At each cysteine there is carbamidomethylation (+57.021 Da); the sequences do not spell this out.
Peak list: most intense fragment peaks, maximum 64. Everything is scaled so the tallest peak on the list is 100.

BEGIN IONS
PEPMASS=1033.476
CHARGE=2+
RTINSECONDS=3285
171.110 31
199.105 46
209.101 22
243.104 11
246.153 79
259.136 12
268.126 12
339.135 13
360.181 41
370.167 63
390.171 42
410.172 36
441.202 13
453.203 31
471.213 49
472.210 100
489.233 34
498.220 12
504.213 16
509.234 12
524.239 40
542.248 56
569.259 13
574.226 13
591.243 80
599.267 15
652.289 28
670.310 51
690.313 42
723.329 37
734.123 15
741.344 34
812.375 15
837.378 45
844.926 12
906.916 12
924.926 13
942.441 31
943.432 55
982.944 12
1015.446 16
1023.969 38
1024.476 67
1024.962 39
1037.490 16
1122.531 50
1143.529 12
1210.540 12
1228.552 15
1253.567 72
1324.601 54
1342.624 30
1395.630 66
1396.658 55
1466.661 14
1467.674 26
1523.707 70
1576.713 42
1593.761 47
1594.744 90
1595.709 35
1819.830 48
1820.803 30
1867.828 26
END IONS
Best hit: TPSGQAGAAASESLFVSNHAY isolated at M+1 (strong, 90%)
PTMs: none | Calculated mass: 2063.9548 Da | Matched intensity: 65% | Organism: Homo sapiens | Order taken from the database: T1-P2, S3-Q5, S11-E12, S13-L14
Peak labels:
ion	m/z
y3	390.171
y4	504.213
y5	591.243
y6	690.313
y7	837.378
y9	1037.490
y11	1253.567
y12	1324.601
y13	1395.630
y14	1466.661
y15	1523.707
y16	1594.744
b2	199.105
b5	471.213
b6	542.248
b7	599.267
b8	670.310
b9	741.344
b10	812.375
b14	1228.552
b19++	906.916
b20++	942.441
y5-NH3	574.226
y16-H2O	1576.713
y19-H2O++	924.926
b3-H2O	268.126
b5-H2O	453.203
b6-H2O	524.239
b8-H2O	652.289
b9-H2O	723.329
b14-H2O	1210.540
a2	171.110
precursor-H2O++	1023.969
internal-HA	209.101
internal-SNH	339.135
internal-PSGQ	370.167
internal-SNHA	410.172
internal-PSGQA	441.202
precursor-H2O++ 13C	1024.476
y14 13C	1467.674

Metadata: Species: Homo sapiens. Recorded for this sample: strain: HCA2-hTert; material: primary fibroblasts; genotype: wild type; treatment: heavy SILAC labeling (13C6 Arg, 13C6 Lys); time: 4 days of labeling; medium: SILAC MEM with 15% dialyzed FBS; setting: confluent quiescent culture; fraction: 5. The data were collected using HCD fragmentation.